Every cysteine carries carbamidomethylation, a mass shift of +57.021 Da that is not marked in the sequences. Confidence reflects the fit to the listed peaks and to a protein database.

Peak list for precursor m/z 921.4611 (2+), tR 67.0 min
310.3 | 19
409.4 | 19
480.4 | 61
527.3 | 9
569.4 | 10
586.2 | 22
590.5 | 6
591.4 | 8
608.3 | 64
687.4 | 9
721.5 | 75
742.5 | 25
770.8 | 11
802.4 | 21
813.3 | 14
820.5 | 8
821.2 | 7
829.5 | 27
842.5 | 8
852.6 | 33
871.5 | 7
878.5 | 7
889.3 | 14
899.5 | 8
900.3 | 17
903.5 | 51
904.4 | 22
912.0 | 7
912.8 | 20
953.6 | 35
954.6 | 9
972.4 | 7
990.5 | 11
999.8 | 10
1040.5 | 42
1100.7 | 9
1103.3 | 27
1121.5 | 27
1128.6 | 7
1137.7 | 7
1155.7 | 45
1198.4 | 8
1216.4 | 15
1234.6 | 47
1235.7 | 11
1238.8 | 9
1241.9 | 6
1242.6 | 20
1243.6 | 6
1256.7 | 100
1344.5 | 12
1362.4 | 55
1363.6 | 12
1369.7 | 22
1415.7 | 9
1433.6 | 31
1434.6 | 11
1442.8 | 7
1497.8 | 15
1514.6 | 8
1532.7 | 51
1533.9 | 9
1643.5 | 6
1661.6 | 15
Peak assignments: {"310.3": "y2", "409.4": "y3", "480.4": "y4", "569.4": "b5-NH3 or y10-H2O++", "586.2": "b5", "590.5": "y5-H2O", "591.4": "y5-NH3", "608.3": "y5", "687.4": "b6", "721.5": "y6", "802.4": "b7", "820.5": "y14-H2O++", "829.5": "y14++", "852.6": "y7", "871.5": "b8-H2O", "889.3": "b8", "912.8": "precursor-H2O++", "953.6": "y8", "954.6": "y8 M+1", "972.4": "b9-H2O", "990.5": "b9", "1040.5": "y9", "1121.5": "b10", "1137.7": "y10-H2O", "1155.7": "y10", "1234.6": "b11", "1235.7": "b11 M+1", "1256.7": "y11", "1344.5": "b12-H2O", "1362.4": "b12", "1363.6": "b12 M+1", "1369.7": "y12", "1415.7": "b13-H2O", "1433.6": "b13", "1434.6": "b13 M+1", "1497.8": "y13", "1532.7": "b14", "1533.9": "b14 M+1", "1661.6": "b15"}
Candidates: {"ALCQITDSTMLQAVER[Label:13C(6)]": 0.99}
Elemental formula: C69[13C]6H130N22O27S2
Precursor error: -2.3 ppm
Share of listed intensity explained: 76%
Bond coverage: 14 of 15
Neutral mass: 1840.908 Da
Residues the ladder does not order: A1-L2

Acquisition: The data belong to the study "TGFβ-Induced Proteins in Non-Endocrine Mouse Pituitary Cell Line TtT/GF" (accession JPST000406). The sample analysed here came from Mus musculus. Sample conditions: strain: TtT/GF; material: cultured cells; silac mix: vehicle (light) and TGFβ (heavy); fraction: fraction 3. The proteins underwent trypsin digestion. Run on LTQ Orbitrap. Expect fragment mass errors of up to 0.5 m/z.